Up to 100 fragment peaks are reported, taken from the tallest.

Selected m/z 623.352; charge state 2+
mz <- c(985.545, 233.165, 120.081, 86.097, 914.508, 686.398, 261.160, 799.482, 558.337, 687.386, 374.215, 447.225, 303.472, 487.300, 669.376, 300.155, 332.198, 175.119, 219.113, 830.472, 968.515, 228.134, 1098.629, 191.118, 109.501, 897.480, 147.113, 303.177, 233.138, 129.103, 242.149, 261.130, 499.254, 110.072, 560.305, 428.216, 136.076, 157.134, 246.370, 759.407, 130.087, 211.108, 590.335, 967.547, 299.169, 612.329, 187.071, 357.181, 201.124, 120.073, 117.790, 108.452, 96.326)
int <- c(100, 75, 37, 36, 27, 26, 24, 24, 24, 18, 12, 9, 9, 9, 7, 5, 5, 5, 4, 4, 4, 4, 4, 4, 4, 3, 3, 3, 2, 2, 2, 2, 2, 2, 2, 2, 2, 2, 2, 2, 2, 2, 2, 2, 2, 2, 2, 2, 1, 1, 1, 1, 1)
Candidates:
- FIADLQALAQR - 0.99
Molecular formula: C56H92N16O16
Calculated mass: 1244.6877 Da
Bond coverage: 10 of 10
Protein's organism: Drosophila melanogaster
Observed mass: 1244.689 Da
Fragment annotation:
ion	m/z
y1 +R	175.119
y2 +Q	303.177
y3 +A	374.215
y4 +L	487.300
y5 +A	558.337
y6 +Q	686.398
y7 +L	799.482
y8 +D	914.508
y9 +A	985.545
y10 +I	1098.629
b2 +FI	261.160
b3 +A	332.198
b4 +D	447.225
b5 +L	560.305
b7 +QA	759.407
y8-NH3	897.480
y9-NH3	968.515
a2	233.165
internal-AD	187.071
internal-LQ	242.149
internal-IAD	300.155
internal-ADLQ	428.216
immonium L/I	86.097
immonium F	120.081

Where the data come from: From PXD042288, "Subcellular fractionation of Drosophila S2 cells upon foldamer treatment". Source species: Drosophila melanogaster. Conditions of this sample: material: cultured cells; medium: Schneider's Drosophila medium; time: 48 h. Protease used: trypsin. How were the spectra acquired? On Q Exactive HF, using HCD.